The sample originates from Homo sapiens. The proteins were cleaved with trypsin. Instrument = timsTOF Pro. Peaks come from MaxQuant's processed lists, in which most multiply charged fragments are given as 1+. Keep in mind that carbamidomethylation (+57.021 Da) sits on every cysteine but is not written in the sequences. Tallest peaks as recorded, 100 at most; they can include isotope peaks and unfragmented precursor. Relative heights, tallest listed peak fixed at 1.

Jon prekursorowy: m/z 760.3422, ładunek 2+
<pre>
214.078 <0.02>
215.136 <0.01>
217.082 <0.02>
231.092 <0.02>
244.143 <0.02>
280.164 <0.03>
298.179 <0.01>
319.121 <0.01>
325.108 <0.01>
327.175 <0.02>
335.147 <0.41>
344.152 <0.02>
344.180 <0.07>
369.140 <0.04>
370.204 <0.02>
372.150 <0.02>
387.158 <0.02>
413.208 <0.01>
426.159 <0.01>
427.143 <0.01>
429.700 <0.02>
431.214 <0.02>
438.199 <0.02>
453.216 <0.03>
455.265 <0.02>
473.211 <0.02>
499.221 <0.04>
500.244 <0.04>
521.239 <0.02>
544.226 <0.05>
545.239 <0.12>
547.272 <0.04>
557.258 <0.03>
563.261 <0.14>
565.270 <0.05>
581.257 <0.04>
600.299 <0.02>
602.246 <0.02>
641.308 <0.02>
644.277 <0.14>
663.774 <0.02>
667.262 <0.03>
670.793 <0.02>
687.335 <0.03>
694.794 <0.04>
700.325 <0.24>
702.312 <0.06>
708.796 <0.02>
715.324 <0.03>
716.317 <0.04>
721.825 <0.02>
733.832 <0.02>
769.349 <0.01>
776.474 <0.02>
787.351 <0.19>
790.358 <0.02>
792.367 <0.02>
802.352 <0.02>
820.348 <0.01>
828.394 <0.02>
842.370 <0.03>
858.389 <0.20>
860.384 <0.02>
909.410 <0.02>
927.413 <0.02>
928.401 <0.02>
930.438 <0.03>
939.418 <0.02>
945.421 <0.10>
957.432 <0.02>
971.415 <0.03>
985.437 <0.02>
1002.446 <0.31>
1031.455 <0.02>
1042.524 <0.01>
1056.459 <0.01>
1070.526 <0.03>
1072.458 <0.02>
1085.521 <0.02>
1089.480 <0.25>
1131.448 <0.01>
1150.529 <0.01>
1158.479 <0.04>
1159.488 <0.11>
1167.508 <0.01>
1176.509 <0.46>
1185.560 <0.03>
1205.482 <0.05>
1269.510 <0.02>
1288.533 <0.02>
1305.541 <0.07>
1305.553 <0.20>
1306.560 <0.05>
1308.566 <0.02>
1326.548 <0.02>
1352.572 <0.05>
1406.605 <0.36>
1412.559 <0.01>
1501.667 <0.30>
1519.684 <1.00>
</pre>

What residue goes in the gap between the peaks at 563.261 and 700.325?
They sit 137.064 apart, and that matches histidine (H) (residue mass 137.059).

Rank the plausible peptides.
1. LTESSGSASHIDCR (confidence 99%)

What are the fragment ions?
m/z 215.136: b2
m/z 217.082: int. ES
m/z 335.147: y2
m/z 344.180: b3
m/z 413.208: b4-H2O
m/z 429.700: y7++
m/z 431.214: b4
m/z 473.211: y8++
m/z 500.244: b5-H2O
m/z 545.239: y10++
m/z 557.258: b6-H2O
m/z 563.261: y4
m/z 644.277: b7-H2O
m/z 694.794: y13-H2O++
m/z 700.325: y5
m/z 715.324: b8-H2O
m/z 769.349: y6-H2O
m/z 787.351: y6
m/z 802.352: b9-H2O
m/z 858.389: y7
m/z 927.413: y8-H2O
m/z 928.401: y8-NH3
m/z 939.418: b10-H2O
m/z 945.421: y8
m/z 957.432: b10
m/z 985.437: y9-NH3
m/z 1002.446: y9
m/z 1042.524: a11
m/z 1070.526: b11
m/z 1072.458: y10-NH3
m/z 1089.480: y10
m/z 1158.479: y11-H2O
m/z 1159.488: y11-NH3
m/z 1167.508: b12-H2O
m/z 1176.509: y11
m/z 1185.560: b12
m/z 1288.533: y12-NH3
m/z 1305.553: y12
m/z 1306.560: y12 M+1
m/z 1406.605: y13
m/z 1519.684: prec

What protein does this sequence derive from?
Complement component C9 (C9, P02748), residues 31 to 44.

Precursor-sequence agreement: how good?
m/z calculated: 760.3439. Resulting error: -2.3 ppm.